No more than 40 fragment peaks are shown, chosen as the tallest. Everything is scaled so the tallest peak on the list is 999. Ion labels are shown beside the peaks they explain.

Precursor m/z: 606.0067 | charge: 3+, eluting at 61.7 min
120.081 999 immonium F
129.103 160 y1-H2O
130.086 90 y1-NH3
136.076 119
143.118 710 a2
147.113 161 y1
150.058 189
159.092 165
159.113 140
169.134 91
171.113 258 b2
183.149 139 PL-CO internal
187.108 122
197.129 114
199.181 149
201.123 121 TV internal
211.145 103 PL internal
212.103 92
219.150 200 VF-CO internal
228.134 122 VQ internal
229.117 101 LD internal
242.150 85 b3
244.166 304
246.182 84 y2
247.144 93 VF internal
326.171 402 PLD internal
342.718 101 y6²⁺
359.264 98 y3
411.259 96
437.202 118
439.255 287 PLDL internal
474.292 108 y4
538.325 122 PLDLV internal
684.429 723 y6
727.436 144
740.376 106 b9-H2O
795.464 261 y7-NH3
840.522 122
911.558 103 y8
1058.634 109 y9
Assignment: GLAGMGATVFVQPLDLVK
Assignment confidence: almost certain
Chemical formula: C83H138N20O23S | Monoisotopic mass: 1814.9964 Da | Mass error: +1.0 ppm | Intensity explained: 75% | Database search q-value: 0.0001 | Neutral mass: 1814.998 Da | Specificity: one end was not made by the enzyme | Order taken from the database: G1-L2, G4-V9, V11-Q12, P13-L14

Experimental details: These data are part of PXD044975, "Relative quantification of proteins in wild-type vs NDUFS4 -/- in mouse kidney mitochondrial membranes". The sample originates from Mus musculus. Peptides were generated by digestion with trypsin. Which instrument and fragmentation? Q Exactive HF and HCD.